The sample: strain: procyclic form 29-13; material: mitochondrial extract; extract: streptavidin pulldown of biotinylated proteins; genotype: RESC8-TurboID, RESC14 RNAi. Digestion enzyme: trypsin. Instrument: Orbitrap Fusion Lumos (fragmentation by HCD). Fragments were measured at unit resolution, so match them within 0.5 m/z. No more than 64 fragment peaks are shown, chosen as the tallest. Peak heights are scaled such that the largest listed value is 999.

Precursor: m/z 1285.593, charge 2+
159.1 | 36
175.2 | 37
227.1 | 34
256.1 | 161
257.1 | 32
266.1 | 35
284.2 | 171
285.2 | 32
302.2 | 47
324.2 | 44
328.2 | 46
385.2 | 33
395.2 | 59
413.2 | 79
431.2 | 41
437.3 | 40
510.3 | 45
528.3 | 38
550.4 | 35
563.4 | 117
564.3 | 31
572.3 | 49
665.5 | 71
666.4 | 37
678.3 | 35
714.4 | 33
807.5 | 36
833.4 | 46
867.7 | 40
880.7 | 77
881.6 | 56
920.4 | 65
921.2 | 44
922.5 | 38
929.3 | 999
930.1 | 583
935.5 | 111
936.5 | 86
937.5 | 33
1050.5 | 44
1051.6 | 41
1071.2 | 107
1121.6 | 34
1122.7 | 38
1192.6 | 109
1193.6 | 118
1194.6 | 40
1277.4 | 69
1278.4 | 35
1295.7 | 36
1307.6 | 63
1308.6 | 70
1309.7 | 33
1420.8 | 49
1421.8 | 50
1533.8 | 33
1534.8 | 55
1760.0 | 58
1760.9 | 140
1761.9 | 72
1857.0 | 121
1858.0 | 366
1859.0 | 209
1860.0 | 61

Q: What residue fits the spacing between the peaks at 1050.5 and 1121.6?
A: Observed difference: 71.1. Matching residue: alanine (A). Residue mass: 71.0.

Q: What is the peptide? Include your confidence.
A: EATEPWPPELLDAADKEDQMER - 0.99

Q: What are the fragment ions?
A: immonium W at 159.1, y1 at 175.2, b3-H2O at 284.2, b3 at 302.2, b4-H2O at 413.2, b4 at 431.2, b5-H2O at 510.3, b5 at 528.3, y4 at 563.4, y4 isotope at 564.3, y5 at 678.3, b6 at 714.4, y6 at 807.5, y16++ at 929.3, y7 at 935.5, y8 at 1050.5, y9 at 1121.6, a10 at 1122.7, y10 at 1192.6, y11 at 1307.6, y12 at 1420.8, a13 at 1421.8, y13 at 1533.8, y15 at 1760.0, y16 at 1857.0

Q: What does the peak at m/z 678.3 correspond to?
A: m/z 678.3 is identified as y5, representing the last 5 residues (DQMER), charge 1+.

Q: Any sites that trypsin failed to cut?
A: 1 in total, after K16.

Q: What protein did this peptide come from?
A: Acetyl-CoA carboxylase, putative (Tb08.10K10.720, Q57YR7), residues 742 to 763.

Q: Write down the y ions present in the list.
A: y1, y4, y5, y6, y7, y8, y9, y10, y11, y12, y13, y15 and y16.